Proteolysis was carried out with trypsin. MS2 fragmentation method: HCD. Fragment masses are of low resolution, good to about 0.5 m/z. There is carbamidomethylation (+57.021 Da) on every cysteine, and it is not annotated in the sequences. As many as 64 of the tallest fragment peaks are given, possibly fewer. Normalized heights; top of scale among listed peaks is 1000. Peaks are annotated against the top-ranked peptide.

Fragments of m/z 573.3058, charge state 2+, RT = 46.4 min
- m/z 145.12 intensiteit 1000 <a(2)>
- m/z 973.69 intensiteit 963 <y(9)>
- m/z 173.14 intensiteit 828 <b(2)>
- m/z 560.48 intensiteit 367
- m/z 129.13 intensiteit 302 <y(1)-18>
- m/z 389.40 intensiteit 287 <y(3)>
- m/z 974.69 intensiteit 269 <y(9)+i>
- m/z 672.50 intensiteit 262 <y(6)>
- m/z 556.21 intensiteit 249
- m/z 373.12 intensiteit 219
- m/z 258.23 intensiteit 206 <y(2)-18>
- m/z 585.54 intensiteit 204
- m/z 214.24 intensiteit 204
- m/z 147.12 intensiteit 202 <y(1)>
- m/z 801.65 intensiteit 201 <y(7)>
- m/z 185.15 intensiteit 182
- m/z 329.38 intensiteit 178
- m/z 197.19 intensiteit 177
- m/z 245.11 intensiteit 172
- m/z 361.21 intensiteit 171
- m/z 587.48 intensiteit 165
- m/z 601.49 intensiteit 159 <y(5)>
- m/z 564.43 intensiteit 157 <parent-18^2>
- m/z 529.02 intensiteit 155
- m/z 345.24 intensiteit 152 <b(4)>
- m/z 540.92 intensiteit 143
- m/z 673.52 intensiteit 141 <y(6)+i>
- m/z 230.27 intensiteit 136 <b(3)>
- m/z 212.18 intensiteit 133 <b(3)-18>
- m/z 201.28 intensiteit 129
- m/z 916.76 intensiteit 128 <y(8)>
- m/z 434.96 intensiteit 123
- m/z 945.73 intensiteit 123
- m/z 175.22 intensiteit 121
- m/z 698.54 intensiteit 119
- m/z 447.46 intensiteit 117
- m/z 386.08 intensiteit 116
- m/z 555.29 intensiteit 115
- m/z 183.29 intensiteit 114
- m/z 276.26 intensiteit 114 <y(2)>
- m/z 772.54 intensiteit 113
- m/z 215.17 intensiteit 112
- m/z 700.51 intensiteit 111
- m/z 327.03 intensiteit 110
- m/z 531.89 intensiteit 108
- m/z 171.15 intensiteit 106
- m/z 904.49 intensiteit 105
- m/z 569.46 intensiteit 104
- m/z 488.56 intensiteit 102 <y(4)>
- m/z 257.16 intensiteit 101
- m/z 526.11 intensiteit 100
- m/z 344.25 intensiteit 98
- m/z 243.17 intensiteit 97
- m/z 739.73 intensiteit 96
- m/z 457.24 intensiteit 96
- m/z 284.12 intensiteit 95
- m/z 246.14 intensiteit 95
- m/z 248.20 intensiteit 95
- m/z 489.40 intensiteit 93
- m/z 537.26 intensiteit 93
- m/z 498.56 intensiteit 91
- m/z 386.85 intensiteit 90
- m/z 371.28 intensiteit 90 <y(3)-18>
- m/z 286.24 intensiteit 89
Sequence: TAGDEALVIEK [high, 99%]
Modifications: none | Precursor mass error: -0.5 ppm | Bonds covered: 9 of 10 | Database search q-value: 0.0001 | Source protein: Histidine utilization repressor HutC, putative (DR_0265, Q9RXP4) | Observed mass: 1144.597 Da